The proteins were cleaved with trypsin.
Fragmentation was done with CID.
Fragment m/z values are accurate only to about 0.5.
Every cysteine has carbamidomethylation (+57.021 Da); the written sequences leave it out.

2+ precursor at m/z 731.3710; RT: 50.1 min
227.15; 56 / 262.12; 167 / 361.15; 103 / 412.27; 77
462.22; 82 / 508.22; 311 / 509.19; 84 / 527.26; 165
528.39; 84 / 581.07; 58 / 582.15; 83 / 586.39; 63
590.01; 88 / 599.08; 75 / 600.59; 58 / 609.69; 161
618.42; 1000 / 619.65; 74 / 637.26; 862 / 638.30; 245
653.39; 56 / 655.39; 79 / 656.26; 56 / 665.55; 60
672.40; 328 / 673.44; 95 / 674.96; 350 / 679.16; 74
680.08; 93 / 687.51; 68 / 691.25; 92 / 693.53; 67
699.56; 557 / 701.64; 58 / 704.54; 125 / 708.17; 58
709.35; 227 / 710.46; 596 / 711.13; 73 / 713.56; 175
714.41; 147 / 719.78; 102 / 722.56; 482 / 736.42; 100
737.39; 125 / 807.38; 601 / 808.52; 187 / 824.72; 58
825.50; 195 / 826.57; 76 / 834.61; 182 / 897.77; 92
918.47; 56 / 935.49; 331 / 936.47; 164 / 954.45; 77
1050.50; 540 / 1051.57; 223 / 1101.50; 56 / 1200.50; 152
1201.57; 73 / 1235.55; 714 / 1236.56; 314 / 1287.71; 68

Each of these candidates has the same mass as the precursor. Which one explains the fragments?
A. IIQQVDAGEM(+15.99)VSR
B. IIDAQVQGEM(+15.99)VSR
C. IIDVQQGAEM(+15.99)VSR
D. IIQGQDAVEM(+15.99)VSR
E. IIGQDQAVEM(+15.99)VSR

E
Series b and y, matched ions: 14 for A, 13 for B, 14 for C, 18 for D and 21 for E.

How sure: 0.99
Fragment annotation:
b2: 227.15
y2: 262.12
y3: 361.15
b4: 412.27
y4: 508.22
b5: 527.26
y10^2: 590.01
y11^2: 618.42
y5: 637.26
b6: 655.39
y12^2: 674.96
b7-17: 709.35
prec-18^2: 722.56
y6: 736.42
y7: 807.38
y7 M+1: 808.52
b8: 825.50
b8 M+1: 826.57
y8-17: 918.47
y8: 935.49
b9: 954.45
y9: 1050.50
y9 M+1: 1051.57
b10: 1101.50
b11: 1200.50
b11 M+1: 1201.57
y11: 1235.55
y11 M+1: 1236.56
b12: 1287.71